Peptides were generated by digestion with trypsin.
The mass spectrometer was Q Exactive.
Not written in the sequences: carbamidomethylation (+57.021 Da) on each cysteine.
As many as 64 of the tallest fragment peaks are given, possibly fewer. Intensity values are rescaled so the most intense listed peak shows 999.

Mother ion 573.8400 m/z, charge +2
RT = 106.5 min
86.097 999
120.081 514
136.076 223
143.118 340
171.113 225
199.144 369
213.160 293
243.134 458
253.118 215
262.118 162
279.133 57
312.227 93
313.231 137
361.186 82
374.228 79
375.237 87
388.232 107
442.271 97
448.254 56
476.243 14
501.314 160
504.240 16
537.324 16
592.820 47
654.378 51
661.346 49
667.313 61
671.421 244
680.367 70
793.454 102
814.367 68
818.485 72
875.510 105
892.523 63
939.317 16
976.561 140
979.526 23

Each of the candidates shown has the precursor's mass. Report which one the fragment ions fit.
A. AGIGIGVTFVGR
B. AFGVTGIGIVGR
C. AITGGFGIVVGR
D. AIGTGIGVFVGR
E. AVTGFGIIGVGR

Candidate E: AVTGFGIIGVGR.

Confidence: probable, 90%
Ion assignments: y4 388.232 | y5 +I 501.314 | y7 +GI 671.421 | y8 +F 818.485 | y9 +G 875.510 | y10 +T 976.561 | b2 +AV 171.113 | a2 143.118 | GFG internal 262.118 | imm(L/I) 86.097 | imm(F) 120.081